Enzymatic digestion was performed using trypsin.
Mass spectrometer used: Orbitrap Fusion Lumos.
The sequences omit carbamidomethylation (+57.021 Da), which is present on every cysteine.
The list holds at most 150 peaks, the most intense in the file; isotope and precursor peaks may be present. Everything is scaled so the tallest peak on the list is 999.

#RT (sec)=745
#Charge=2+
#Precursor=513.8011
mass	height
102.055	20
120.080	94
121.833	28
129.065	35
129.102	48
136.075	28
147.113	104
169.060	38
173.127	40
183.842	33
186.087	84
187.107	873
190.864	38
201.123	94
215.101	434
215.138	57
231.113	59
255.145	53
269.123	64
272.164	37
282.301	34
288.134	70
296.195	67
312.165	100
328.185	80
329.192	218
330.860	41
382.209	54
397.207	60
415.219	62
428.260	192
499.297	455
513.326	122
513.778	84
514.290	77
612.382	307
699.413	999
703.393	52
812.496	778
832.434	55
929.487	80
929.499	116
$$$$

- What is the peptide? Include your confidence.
  DVLSLAVGPR
Est. probability: 0.99

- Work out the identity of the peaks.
  329.192,y3
428.260,y4
499.297,y5
612.382,y6
699.413,y7
812.496,y8
215.101,b2
328.185,b3
415.219,b4
255.145,y2-NH3
312.165,y3-NH3
397.207,b4-H2O
187.107,a2
173.127,int LS-CO
201.123,int LS

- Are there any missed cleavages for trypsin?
  No missed sites.

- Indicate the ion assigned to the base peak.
  The peak at m/z 699.413 is the ion y7, which here means the last 7 residues (SLAVGPR), charge 1+.